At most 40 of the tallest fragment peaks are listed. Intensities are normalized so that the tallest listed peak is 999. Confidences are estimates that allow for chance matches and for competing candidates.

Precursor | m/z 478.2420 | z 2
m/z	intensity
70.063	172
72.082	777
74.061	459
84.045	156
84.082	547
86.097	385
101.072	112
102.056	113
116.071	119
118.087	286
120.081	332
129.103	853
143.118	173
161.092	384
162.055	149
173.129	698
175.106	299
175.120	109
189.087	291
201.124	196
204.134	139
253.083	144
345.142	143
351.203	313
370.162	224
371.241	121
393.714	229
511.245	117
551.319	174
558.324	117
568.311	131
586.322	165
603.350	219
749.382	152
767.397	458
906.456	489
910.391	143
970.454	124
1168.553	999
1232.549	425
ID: TSSETVFGK
Confidence: 99%
PTMs: none
Calculated monoisotopic mass: 954.4658 Da
Cleavages seen: 4 of 8
Labelled peaks: 72.082 immonium V, 74.061 a1, 84.045 immonium E-18, 84.082 immonium K-17, 102.056 immonium E, 120.081 immonium F, 129.103 y1-18, 161.092 a2, 189.087 b2, 204.134 y2, 351.203 y3, 551.319 y5, 749.382 y7-18, 767.397 y7

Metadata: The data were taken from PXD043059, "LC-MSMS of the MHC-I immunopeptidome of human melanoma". The biological material was derived from Homo sapiens. Sample conditions: extract: MHC class I immunoprecipitated peptides. Protease digestion: not performed. The peptides were measured on orbitrap.